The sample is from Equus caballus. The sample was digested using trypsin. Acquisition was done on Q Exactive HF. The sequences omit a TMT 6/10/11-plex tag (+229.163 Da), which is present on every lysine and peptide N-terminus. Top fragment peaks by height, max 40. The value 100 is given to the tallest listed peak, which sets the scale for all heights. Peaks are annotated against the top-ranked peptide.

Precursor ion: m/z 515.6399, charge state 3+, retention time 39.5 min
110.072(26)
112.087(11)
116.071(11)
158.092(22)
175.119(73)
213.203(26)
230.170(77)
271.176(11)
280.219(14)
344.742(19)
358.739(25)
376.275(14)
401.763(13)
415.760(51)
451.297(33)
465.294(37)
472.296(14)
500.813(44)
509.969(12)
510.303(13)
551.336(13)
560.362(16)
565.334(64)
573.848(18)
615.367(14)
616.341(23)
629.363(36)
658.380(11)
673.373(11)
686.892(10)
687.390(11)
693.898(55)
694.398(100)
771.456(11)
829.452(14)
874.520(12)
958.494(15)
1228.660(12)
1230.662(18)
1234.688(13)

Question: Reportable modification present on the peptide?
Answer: No.

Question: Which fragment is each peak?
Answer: y1 +R (175.119) | y5 (616.341) | y7 +NV (829.452) | y8 +E (958.494) | b2++ +KE (358.739) | b3++ +N (415.760) | b4++ +V (465.294) | b5++ +A (500.813) | b6++ +E (565.334) | b7++ +Q (629.363) | y1-NH3 (158.092) | y2-NH3 (271.176) | precursor-NH3+++ (509.969) | immonium R-NH3 (112.087) | whole tag (230.170) | precursor-NH3+++ M+1 (510.303)

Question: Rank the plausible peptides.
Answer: KENVAEQLR
Confidence: firm
Other contenders: none